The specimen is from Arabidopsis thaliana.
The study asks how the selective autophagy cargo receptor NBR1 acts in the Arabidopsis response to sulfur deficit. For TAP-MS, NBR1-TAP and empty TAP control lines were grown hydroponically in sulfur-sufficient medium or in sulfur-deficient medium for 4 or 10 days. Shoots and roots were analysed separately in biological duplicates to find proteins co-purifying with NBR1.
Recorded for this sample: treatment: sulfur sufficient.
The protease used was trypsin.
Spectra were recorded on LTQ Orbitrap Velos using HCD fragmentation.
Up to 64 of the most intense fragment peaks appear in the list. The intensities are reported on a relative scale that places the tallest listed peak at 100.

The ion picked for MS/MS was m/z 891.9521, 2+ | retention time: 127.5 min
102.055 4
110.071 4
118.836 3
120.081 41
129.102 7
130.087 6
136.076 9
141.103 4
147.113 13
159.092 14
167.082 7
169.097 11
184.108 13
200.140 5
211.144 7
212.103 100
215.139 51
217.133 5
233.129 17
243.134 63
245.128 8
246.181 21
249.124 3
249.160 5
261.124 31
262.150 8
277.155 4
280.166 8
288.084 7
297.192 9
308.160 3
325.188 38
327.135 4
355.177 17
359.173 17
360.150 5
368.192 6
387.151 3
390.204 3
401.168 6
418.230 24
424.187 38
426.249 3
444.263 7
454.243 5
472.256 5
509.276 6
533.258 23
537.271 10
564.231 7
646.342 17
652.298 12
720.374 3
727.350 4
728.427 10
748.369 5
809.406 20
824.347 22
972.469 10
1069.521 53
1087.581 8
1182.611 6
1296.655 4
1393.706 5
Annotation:
147.113	y1 +K
246.181	y2 +V
418.230	y4 +GD
533.258	y5 +D
646.342	y6 +I
809.406	y7 +Y
972.469	y8 +Y
1069.521	y9 +P
1182.611	y10 +L
1296.655	y11 +N
1393.706	y12 +P
243.134	b2 +LE
390.204	b3 +F
129.102	y1-H2O
130.087	y1-NH3
215.139	a2
184.108	int. PN-CO
211.144	int. LP
212.103	int. PN
217.133	int. FP-CO
233.129	int. PY-CO
245.128	int. FP
249.160	int. YI-CO
261.124	int. PY
277.155	int. YI
288.084	int. DGD
325.188	int. PNL
327.135	int. YY
359.173	int. FPN
387.151	int. DGDV
401.168	int. IDGD
424.187	int. PYY
472.256	int. FPNL
537.271	int. LPYY
652.298	int. PYYID
748.369	int. PNLPYY
102.055	imm. E
120.081	imm. F
136.076	imm. Y
Proposed sequence: LEFPNLPYYIDGDVK [very strong]
Error: +1.1 ppm
Share of listed intensity explained: 80%
Bond coverage: 12 of 14
Protein match: Glutathione S-transferase class-mu 26 kDa isozyme (P08515)
Location: 50-64
Taxon: Schistosoma japonicum
Termini: one end was not made by the enzyme